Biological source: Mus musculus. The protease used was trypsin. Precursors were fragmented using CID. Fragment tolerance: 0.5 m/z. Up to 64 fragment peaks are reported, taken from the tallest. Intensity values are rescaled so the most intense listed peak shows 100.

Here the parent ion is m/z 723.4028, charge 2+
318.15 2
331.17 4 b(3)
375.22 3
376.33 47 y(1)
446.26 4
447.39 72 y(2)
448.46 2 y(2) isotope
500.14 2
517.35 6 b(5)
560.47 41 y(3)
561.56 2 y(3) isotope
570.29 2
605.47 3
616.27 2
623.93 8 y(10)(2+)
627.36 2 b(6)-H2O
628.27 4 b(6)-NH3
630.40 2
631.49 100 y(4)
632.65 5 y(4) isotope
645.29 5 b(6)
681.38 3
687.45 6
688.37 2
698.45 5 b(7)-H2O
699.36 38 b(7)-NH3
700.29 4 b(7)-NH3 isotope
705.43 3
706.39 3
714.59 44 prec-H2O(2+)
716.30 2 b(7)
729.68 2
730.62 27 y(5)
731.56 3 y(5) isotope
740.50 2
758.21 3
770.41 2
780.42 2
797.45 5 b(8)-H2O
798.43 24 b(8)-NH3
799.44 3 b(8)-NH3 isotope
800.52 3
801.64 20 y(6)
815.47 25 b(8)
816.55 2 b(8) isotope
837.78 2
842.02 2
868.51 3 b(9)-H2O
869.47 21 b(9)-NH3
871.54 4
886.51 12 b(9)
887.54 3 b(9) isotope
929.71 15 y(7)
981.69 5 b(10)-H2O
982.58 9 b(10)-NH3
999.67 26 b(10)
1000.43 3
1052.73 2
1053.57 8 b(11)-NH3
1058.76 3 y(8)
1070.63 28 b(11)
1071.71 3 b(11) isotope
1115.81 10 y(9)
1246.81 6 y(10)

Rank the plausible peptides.
1. QAMGEQAVALAK[TMT6plex] (prob. 99%)

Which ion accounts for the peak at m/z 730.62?
The signal at m/z 730.62 corresponds to y(5), namely the last 5 residues (VALAK), charge 1+.